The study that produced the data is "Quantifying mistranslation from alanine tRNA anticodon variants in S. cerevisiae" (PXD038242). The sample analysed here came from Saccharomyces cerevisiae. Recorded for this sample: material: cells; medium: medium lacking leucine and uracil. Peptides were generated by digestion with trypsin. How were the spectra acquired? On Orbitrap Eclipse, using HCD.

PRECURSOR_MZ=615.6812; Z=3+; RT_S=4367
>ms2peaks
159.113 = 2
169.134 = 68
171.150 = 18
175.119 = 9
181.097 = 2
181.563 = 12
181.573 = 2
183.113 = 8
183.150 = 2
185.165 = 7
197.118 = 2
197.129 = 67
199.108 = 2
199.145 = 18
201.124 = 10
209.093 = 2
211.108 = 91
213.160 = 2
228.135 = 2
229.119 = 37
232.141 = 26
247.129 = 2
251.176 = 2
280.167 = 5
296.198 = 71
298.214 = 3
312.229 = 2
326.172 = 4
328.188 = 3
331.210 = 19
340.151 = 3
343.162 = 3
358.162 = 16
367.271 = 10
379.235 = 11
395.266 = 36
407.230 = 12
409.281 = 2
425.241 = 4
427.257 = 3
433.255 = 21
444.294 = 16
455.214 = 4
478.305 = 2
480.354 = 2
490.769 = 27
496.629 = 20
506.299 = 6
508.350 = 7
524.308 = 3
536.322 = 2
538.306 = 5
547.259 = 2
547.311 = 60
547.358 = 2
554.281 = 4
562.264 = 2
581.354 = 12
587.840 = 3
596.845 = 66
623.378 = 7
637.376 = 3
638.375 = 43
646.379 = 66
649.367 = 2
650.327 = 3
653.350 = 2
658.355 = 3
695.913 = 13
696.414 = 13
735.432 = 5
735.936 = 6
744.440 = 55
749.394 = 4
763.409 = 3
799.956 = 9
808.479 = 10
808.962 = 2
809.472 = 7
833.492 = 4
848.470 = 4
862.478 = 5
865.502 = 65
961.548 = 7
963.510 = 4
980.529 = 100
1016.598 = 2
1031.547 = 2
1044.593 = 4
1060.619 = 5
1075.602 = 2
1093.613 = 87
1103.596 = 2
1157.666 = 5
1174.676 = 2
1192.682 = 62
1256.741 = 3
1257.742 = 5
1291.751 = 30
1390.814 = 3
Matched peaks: y1 (175.119); y2 (232.141); y3 (331.210); y4 (444.294); y5 (581.354); y6 (638.375); y7 (808.479); y8++ (433.255); y9++ (490.769); y10 (1093.613); y10++ (547.311); y11 (1192.682); y11++ (596.845); y12 (1291.751); y12++ (646.379); y13 (1390.814); y13++ (695.913); y14++ (744.440); y14+++ (496.629); y15++ (808.962); b2 (229.119); b3 (358.162); b4 (455.214); b5 (554.281); b6 (653.350); b8 (865.502); b9 (980.529); y8-NH3 (848.470); y9-NH3 (963.510); y10-H2O (1075.602); y10-H2O++ (538.306); y11-H2O (1174.676); y11-H2O++ (587.840); y12-H2O++ (637.376); y14-H2O++ (735.432); y15-H2O++ (799.956); b2-H2O (211.108); b3-H2O (340.151); a2 (201.124); int(PV-CO) (169.134); int(VV-CO) (171.150); int(VI-CO) (185.165); int(PV) (197.129); int(VV) (199.145); int(VI) (213.160); int(GK(ac)) (228.135); int(PVV) (296.198); int(VVV) (298.214); int(VVI) (312.229); int(VEP) (326.172); int(VID) (328.188); int(DGK(ac)) (343.162); int(PVVV) (395.266); int(VEPV) (425.241); int(VVID) (427.257); int(PVVVI) (508.350); int(PVVVID) (623.378); y13++ 13C (696.414); y14-H2O++ 13C (735.936)
Call: (ac)-SVEPVVVIDGK(ac)GHLVGR (99%)
PTMs: acetylation on the N-terminus and acetylation on K11
Elemental formula: C82H137N23O25
Explained intensity: 89%
Bond coverage: 15 of 16
Protein: Large ribosomal subunit protein uL13A (RPL16A, P26784)
Location: 2-18
Species: Saccharomyces cerevisiae
Residues the ladder does not order: S1-V2